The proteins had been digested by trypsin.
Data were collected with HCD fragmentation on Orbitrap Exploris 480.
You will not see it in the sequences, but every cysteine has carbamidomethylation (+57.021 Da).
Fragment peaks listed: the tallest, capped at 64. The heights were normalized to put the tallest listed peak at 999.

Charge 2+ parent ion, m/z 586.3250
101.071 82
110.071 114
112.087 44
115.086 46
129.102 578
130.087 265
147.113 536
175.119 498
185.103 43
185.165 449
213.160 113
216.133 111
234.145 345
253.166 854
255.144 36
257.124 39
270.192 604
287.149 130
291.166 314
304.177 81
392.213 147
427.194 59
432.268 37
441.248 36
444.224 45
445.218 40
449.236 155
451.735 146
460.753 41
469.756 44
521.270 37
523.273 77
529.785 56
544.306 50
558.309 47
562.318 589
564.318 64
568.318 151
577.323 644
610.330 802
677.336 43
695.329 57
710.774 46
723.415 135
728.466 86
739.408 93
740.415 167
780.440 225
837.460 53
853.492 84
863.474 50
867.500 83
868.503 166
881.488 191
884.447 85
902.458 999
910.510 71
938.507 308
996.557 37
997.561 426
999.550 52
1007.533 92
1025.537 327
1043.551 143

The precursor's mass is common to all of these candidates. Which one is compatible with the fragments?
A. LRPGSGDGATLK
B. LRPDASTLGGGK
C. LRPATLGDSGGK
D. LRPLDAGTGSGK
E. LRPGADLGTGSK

LRPGADLGTGSK, labeled E. Ion matches (b and y): 7 for A, 6 for B, 6 for C, 11 for D and 18 for E.

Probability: 99%
Fragment annotation: [(147.113, "y1"), (234.145, "y2"), (291.166, "y3"), (392.213, "y4"), (449.236, "y5"), (562.318, "y6"), (902.458, "y10"), (451.735, "y10^2"), (529.785, "y11^2"), (270.192, "b2"), (610.330, "b6"), (723.415, "b7"), (780.440, "b8"), (881.488, "b9"), (441.248, "b9^2"), (938.507, "b10"), (469.756, "b10^2"), (1025.537, "b11"), (129.102, "y1-H2O"), (130.087, "y1-NH3"), (216.133, "y2-H2O"), (544.306, "y6-H2O"), (884.447, "y10-H2O"), (521.270, "y11-NH3^2"), (253.166, "b2-NH3"), (863.474, "b9-H2O"), (460.753, "b10-H2O^2"), (1007.533, "b11-H2O"), (853.492, "a9"), (910.510, "a10"), (577.323, "precursor-H2O^2"), (112.087, "immonium R-NH3")]